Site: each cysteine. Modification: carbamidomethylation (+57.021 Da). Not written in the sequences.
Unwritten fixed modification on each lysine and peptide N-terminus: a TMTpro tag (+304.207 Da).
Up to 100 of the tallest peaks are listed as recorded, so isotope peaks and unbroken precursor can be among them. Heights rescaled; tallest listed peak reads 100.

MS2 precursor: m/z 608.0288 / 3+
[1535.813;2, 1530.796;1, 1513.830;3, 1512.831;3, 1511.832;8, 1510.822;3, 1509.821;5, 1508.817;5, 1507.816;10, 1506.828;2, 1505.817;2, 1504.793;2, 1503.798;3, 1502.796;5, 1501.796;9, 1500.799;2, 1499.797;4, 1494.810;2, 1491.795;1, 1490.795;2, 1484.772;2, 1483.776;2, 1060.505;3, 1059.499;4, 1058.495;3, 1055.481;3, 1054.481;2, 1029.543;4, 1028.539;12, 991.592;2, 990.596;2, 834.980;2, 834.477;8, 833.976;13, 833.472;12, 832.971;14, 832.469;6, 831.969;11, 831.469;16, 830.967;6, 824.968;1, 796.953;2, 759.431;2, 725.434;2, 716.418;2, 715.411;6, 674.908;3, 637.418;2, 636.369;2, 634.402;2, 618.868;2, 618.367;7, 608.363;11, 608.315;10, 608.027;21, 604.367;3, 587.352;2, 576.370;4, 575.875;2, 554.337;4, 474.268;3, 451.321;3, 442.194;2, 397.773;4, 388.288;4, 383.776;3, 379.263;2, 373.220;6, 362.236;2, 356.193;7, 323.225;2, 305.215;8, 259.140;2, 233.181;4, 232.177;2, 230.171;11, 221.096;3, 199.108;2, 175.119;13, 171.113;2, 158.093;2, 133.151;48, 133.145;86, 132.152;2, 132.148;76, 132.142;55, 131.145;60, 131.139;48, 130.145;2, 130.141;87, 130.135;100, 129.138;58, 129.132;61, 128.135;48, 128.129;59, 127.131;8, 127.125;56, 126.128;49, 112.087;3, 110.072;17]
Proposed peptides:
  GKPSEQLTPTR (prob. 99%)
Modified residues: only the fixed ones; Elemental formula: C67[13C]14H138N18[15N]4O24; Theoretical neutral mass: 1821.0605 Da; Matched intensity: 79%; Bond coverage: 7 of 10; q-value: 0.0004; Species: Homo sapiens; Precursor neutral mass: 1821.065 Da; Order not fixed by the main ion series: P3-E5, P9-T10
Matched peaks: 130.135 reporter ion, 130.141 reporter ion, 133.145 reporter ion, 132.148 reporter ion, 129.132 reporter ion, 131.145 reporter ion, 128.129 reporter ion, 129.138 reporter ion, 127.125 reporter ion, 132.142 reporter ion, 126.128 reporter ion, 128.135 reporter ion, 133.151 reporter ion, 131.139 reporter ion, 608.027 precursor^3+, 175.119 y1, 1028.539 y9, 608.363 precursor^3+ 13C, 305.215 cleaved tag, 127.131 reporter ion, 618.367 b6^2+, 356.193 y3-NH3, 373.220 y3, 715.411 y6, 554.337 b5^2+, 397.773 b2^2+, 1029.543 y9 13C, 474.268 y4, 674.908 b7^2+, 112.087 imm R-NH3, 587.352 y5, 618.868 b6^2+ 13C, 158.093 y1-NH3, 362.236 b1, 716.418 y6 13C, 130.145 reporter ion, 259.140 y2-NH3, 725.434 b8^2+, 132.152 reporter ion, 442.194 int(PSEQ)

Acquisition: Host proteins cross-linked to influenza A haemagglutinin were knocked down by siRNA in A549 cells, and the effect on the host proteome and on haemagglutinin glycosylation after infection was measured. Full proteome and glycopeptide-enriched samples were TMT-labelled, pooled and pre-fractionated before LC-MS/MS; these runs are full-proteome fractions of one TMT set. Sample conditions: organism: Homo sapiens; influenza A virus; strain: A549; material: cells; fraction: F13. Enzymatic digestion was performed using trypsin. Fragmentation was carried out by HCD.